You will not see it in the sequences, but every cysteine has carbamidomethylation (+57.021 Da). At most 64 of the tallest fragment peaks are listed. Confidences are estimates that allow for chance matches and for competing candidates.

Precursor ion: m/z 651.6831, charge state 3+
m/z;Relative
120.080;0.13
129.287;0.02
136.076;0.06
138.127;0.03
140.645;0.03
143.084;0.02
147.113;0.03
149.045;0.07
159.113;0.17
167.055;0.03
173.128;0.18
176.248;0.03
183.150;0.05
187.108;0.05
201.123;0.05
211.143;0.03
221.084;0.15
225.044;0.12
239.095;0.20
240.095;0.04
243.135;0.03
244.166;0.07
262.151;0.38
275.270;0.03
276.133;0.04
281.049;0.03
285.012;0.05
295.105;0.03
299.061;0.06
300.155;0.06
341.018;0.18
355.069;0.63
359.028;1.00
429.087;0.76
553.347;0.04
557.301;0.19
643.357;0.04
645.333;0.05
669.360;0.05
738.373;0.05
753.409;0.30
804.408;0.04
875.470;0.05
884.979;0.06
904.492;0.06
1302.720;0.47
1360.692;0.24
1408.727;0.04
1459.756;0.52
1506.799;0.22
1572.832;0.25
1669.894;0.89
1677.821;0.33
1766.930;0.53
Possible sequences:
1) SVPPLVASLQAVREEDSR (highly likely)
Mods: none
Elemental formula: C83H141N25O29
Theoretical neutral mass: 1952.0327 Da
Precursor mass error: -2.7 ppm
Share of listed intensity explained: 36%
Measured neutral mass: 1952.027 Da
Residues the ladder does not order: S1-V2, S8-D16, S17-R18
Matched peaks: 1669.894 -> y15; 1766.930 -> y16; 1459.756 -> y13; 262.151 -> y2; 1572.832 -> y14; 1360.692 -> y12; 557.301 -> y15+++; 159.113 -> a2; 645.333 -> y11++; 875.470 -> y16-NH3++; 187.108 -> b2

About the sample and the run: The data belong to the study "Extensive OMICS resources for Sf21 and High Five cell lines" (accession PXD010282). Organisms in this study: Spodoptera frugiperda and Trichoplusia ni. The sample: strain: High Five; material: cells; extract: tryptic peptides, high pH reversed-phase prefractionated; method: MaxQuant Andromeda peak list, HCD FTMS. Digest: trypsin. Fragment m/z values are singly charged equivalents where a charge could be assigned, and as recorded otherwise.